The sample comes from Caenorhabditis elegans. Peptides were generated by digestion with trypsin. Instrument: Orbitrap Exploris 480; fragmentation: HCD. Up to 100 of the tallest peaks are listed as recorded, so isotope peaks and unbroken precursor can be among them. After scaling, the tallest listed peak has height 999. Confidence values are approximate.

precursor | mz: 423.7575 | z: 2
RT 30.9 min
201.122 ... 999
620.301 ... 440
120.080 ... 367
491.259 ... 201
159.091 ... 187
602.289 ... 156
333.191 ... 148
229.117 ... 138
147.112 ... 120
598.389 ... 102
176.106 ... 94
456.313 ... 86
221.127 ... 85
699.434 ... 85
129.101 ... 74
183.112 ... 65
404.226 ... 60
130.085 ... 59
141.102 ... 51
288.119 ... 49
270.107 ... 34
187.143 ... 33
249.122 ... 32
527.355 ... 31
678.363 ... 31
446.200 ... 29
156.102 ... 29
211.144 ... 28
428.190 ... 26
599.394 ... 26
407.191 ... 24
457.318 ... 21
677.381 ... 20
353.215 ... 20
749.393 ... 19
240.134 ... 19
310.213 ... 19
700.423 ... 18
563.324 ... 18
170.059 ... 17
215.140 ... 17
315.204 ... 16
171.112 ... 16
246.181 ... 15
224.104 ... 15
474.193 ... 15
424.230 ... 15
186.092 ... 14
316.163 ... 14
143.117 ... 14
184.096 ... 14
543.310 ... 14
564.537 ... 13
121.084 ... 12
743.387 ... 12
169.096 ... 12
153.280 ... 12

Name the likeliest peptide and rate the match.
{"FTAAPLVK": "99%"}

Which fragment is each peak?
120.08 (immonium F) | 121.08 (immonium F isotope) | 129.10 (y1-H2O) | 130.09 (y1-NH3) | 147.11 (y1) | 221.13 (a2) | 240.13 (int(AAP)) | 246.18 (y2) | 249.12 (b2) | 310.21 (int(PLV)) | 353.22 (int(AAPL)) | 456.31 (y4) | 457.32 (y4 isotope) | 527.36 (y5) | 598.39 (y6) | 599.39 (y6 isotope) | 699.43 (y7)

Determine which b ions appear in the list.
b2.